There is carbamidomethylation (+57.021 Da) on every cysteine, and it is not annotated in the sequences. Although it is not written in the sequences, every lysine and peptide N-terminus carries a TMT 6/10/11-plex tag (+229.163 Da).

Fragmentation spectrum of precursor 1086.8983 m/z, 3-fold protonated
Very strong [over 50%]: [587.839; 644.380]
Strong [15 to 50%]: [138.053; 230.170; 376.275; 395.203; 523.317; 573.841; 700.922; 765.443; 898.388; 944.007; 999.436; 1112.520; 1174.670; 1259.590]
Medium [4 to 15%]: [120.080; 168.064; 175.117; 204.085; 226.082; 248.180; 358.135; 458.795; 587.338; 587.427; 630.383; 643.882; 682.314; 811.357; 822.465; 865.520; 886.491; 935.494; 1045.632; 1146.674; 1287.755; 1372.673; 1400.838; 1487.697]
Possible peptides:
- KLSEEEILENQDLFLTSEATDYGR	very strong
PTMs: only the fixed ones | Formula: C137[13C]8H230N32[15N]2O50 | Precursor mass error: +0.7 ppm | Backbone bonds with an ion: 18 of 23 | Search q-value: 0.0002 | Species: Mus musculus | Precursor neutral mass: 3257.673 Da | Stretches of unproven order: L2-E4, A19-D21, Y22-G23
Interpreted peaks:
y_1	175.117
y_3	395.203
y_6	682.314
y_7	811.357
y_8	898.388
y_9	999.436
y_10	1112.520
y_11	1259.590
y_12	1372.673
y_13	1487.697
b_1	587.427
b_4++	458.795
b_5	1045.632
b_5++	523.317
b_6	1174.670
b_6++	587.839
b_7	1287.755
b_7++	644.380
b_8	1400.838
b_8++	700.922
b_9++	765.443
b_10++	822.465
b_11++	886.491
b_12++	944.007
b_12-NH3++	935.494
a_6	1146.674
NQD internal	358.135
F immonium	120.080
whole tag	230.170

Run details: Species: Mus musculus. Sample conditions: material: primary lung fibroblasts; tmt channels: control, hypoosmotic, hyperosmotic, low temperature, high temperature (duplicates) mixed in one run. The protease used was trypsin. Fragmentation was carried out by HCD, with Q Exactive as the instrument.